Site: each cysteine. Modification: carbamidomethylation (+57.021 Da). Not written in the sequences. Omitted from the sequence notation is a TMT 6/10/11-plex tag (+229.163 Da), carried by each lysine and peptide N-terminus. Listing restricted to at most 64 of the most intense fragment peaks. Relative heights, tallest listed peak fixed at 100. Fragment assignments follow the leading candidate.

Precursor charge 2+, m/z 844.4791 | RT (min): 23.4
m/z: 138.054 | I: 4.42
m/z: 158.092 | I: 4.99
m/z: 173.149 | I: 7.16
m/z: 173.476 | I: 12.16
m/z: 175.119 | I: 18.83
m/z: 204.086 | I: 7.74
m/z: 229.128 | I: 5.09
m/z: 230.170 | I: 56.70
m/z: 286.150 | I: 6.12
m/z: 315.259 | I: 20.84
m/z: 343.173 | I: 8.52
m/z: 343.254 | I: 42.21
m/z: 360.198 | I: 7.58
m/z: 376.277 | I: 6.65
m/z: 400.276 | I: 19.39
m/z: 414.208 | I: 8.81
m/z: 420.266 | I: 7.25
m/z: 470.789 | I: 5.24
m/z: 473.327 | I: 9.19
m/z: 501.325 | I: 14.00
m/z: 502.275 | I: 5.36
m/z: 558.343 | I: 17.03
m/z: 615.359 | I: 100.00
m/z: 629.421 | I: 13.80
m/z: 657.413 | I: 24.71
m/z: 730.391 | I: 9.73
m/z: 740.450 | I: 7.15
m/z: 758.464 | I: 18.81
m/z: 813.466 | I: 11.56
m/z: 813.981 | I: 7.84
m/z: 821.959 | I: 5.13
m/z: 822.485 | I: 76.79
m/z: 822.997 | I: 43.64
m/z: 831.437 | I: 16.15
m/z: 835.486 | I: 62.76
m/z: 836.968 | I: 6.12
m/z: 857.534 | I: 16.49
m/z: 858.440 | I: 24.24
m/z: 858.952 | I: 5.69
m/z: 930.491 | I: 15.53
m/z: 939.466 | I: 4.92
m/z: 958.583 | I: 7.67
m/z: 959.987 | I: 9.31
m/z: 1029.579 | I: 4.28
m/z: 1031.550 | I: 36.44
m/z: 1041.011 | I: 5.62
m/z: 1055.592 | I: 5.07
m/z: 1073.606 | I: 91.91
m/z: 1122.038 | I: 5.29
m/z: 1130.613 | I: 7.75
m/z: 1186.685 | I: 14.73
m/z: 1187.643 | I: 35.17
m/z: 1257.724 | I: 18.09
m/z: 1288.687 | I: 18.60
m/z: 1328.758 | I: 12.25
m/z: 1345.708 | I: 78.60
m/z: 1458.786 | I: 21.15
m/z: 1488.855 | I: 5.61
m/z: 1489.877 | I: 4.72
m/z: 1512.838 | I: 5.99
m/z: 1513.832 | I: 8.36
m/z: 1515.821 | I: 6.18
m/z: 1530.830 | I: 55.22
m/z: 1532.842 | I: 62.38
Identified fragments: 615.359 y7, 1073.606 b9, 1345.708 y15, 835.486 p-H2O^2+, 230.170 intact tag, 343.254 b1, 1031.550 y11, 1187.643 y13, 657.413 b5, 315.259 a1, 400.276 b2, 175.119 y1, 758.464 b6, 1288.687 y14, 1257.724 b11, 558.343 b4, 857.534 b7, 831.437 y9, 930.491 y10, 1186.685 b10, 501.325 b3, 629.421 a5, 1328.758 b12, 730.391 y8, 473.327 a3, 414.208 y5-NH3, 343.173 y4-NH3, 1513.832 b15, 1130.613 y12, 958.583 b8, 360.198 y4, 740.450 b6-H2O, 286.150 y3-NH3, 502.275 y6, 229.128 y2-NH3, 1055.592 b9-H2O, 158.092 y1-NH3
Proposed peptides:
1. LGTGVTVTDIAAGGAR: firm
PTMs: only the fixed ones | Formula: C69[13C]4H127N20[15N]O24 | Theoretical neutral mass: 1686.9467 Da | Error: -1.8 ppm | Observed mass: 1686.944 Da | Residues whose order the peaks leave open: G13-A15

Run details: organism=Chlamydomonas reinhardtii. Experimental condition: material: extracellular vesicles from culture medium. The proteins underwent trypsin digestion. Instrument: Orbitrap Fusion; fragmentation: HCD.